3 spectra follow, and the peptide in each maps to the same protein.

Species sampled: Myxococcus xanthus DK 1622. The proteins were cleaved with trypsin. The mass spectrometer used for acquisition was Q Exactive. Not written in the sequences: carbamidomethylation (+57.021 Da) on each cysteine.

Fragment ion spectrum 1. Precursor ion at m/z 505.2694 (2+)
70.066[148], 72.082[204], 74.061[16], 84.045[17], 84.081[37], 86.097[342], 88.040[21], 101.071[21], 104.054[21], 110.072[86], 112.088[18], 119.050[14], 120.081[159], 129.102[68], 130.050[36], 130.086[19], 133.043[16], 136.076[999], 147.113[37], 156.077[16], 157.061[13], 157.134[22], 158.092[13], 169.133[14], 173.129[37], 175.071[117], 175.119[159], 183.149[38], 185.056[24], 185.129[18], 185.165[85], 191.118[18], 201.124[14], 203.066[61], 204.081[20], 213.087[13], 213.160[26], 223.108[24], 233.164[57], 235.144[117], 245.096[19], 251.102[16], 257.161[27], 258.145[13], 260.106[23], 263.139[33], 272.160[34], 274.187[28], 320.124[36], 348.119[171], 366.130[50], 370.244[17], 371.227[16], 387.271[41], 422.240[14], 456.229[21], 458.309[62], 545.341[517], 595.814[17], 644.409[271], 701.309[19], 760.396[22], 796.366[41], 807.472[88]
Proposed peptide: DSYVSALVR (99%)
Ion assignments: 136.076 Y immonium, 545.341 y5, 86.097 L/I immonium, 644.409 y6, 72.082 V immonium, 348.119 b3-H2O, 175.119 y1, 175.071 a2, 235.144 int. YV-CO, 807.472 y7, 185.165 int. LV-CO, 458.309 y4, 203.066 b2, 366.130 b3, 387.271 y3, 272.160 int. SAL, 263.139 int. YV, 274.187 y2, 257.161 y2-NH3, 213.160 int. LV, 223.108 int. SY-CO, 185.056 b2-H2O, 157.134 int. AL-CO, 88.040 a1, 185.129 int. AL, 112.088 R-NH3 immonium, 370.244 y3-NH3, 371.227 int. VSAL, 251.102 int. SY, 258.145 int. VSA, 158.092 y1-NH3

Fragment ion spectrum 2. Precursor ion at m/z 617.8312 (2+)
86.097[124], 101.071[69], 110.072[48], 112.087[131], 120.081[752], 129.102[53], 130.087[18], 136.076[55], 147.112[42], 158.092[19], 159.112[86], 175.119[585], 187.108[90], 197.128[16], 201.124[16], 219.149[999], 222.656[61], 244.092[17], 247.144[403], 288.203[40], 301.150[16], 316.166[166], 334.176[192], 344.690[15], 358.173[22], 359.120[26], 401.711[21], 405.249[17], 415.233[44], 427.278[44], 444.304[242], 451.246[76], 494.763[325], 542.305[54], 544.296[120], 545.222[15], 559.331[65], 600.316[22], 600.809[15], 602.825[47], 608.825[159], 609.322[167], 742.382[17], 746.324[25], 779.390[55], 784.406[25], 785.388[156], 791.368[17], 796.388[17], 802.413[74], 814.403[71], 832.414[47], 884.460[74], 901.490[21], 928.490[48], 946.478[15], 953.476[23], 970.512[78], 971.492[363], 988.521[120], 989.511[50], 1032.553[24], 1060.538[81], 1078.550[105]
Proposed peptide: FVSVNEDLRR (99%)
Ion assignments: 219.149 a2, 120.081 F immonium, 175.119 y1, 247.144 b2, 971.492 y8-NH3, 494.763 y8 2+, 444.304 y3, 334.176 b3, 609.322 precursor-NH3 2+, 316.166 b3-H2O, 608.825 precursor-H2O 2+, 785.388 y6-NH3, 112.087 R-NH3 immonium, 86.097 L/I immonium, 988.521 y8, 544.296 y9 2+, 187.108 int. VS, 159.112 int. VS-CO, 1060.538 b9, 970.512 y8-H2O, 451.246 y7 2+, 802.413 y6, 884.460 y7-NH3, 559.331 y4, 542.305 y4-NH3, 427.278 y3-NH3, 415.233 b4-H2O, 359.120 int. NED, 784.406 y6-H2O, 1032.553 a9, 401.711 y6 2+, 901.490 y7, 158.092 y1-NH3, 244.092 int. NE, 301.150 int. SVN, 344.690 y5 2+

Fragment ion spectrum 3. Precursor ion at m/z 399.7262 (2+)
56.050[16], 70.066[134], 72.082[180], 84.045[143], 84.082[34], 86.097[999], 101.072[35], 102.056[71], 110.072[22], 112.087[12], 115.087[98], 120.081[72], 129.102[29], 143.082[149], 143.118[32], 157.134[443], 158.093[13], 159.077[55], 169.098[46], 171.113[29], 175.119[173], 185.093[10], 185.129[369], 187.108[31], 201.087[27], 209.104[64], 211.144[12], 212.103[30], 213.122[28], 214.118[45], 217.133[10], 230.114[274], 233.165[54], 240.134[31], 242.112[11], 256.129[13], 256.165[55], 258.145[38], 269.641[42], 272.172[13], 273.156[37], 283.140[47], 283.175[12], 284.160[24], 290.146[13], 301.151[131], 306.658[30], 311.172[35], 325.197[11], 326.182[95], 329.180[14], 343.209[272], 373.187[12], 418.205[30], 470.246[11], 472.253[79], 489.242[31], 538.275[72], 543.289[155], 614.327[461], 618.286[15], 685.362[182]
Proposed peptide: LAAAEPAR (99%)
Ion assignments: 86.097 L/I immonium, 614.327 y6, 157.134 a2, 185.129 b2, 343.209 y3, 685.362 y7, 175.119 y1, 543.289 y5, 143.082 int. AA, 84.045 E-H2O immonium, 70.066 P immonium, 115.087 int. AA-CO, 326.182 y3-NH3, 472.253 y4, 102.056 E immonium, 256.165 b3, 169.098 int. PA, 214.118 int. AAA, 201.087 int. AE, 158.093 y1-NH3, 112.087 R-NH3 immonium, 325.197 y3-H2O

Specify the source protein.
PBS lyase HEAT-like repeat protein (MXAN_1397, Q1DCG9).

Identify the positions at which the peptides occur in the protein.
DSYVSALVR (323-331), LAAAEPAR (375-382), FVSVNEDLRR (514-523).

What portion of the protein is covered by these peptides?
In residues: 27 of 531, or 5%.